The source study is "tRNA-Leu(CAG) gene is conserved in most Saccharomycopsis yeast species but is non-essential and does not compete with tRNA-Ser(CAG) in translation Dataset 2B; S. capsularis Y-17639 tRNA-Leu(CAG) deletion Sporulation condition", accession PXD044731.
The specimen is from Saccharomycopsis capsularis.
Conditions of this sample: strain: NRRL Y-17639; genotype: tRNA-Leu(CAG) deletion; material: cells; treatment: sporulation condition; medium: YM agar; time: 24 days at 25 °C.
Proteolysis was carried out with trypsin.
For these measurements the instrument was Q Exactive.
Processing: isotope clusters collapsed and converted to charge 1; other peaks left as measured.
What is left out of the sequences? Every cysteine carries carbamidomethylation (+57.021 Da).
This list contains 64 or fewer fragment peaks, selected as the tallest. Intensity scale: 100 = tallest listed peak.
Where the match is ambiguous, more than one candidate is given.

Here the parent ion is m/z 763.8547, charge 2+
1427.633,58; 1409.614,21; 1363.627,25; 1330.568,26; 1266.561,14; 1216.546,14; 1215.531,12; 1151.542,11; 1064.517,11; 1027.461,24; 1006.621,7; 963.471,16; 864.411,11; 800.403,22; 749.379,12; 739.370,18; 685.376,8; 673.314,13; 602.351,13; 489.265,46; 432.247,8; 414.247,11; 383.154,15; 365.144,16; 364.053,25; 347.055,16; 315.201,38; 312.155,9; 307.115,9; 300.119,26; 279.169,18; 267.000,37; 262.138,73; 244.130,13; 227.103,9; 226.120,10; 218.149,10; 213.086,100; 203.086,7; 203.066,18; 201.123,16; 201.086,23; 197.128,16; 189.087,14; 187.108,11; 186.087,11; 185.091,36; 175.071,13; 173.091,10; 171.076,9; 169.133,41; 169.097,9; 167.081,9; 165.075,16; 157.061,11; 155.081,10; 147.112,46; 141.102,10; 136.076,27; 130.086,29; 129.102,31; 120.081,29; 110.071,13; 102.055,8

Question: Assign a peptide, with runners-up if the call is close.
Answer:
1. VPDSTYDM(+15.99)IGGLDK (confidence 99%)

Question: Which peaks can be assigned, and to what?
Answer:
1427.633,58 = y13; 1409.614,21 = y13-H2O; 1363.627,25 = y13-CH4SO; 1330.568,26 = y12; 1266.561,14 = n/a; 1216.546,14 = n/a; 1215.531,12 = n/a; 1151.542,11 = n/a; 1064.517,11 = y10-CH4SO; 1027.461,24 = y9; 1006.621,7 = n/a; 963.471,16 = y9-CH4SO; 864.411,11 = y8; 800.403,22 = n/a; 749.379,12 = y7; 739.370,18 = n/a; 685.376,8 = n/a; 673.314,13 = n/a; 602.351,13 = y6; 489.265,46 = y5; 432.247,8 = y4; 414.247,11 = n/a; 383.154,15 = n/a; 365.144,16 = n/a; 364.053,25 = n/a; 347.055,16 = n/a; 315.201,38 = n/a; 312.155,9 = b3; 307.115,9 = n/a; 300.119,26 = int. PDS; 279.169,18 = n/a; 267.000,37 = n/a; 262.138,73 = y2; 244.130,13 = y2-H2O; 227.103,9 = n/a; 226.120,10 = n/a; 218.149,10 = n/a; 213.086,100 = n/a; 203.086,7 = n/a; 203.066,18 = n/a; 201.123,16 = n/a; 201.086,23 = n/a; 197.128,16 = b2; 189.087,14 = n/a; 187.108,11 = n/a; 186.087,11 = n/a; 185.091,36 = n/a; 175.071,13 = n/a; 173.091,10 = n/a; 171.076,9 = n/a; 169.133,41 = a2; 169.097,9 = n/a; 167.081,9 = n/a; 165.075,16 = n/a; 157.061,11 = n/a; 155.081,10 = n/a; 147.112,46 = y1; 141.102,10 = n/a; 136.076,27 = Y immonium; 130.086,29 = y1-NH3; 129.102,31 = y1-H2O; 120.081,29 = n/a; 110.071,13 = n/a; 102.055,8 = n/a

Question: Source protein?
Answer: 26S proteasome regulatory subunit 8 homolog (DASC09_032430, A0AAV5QMB4, Saccharomycopsis crataegensis), residues 134 to 147.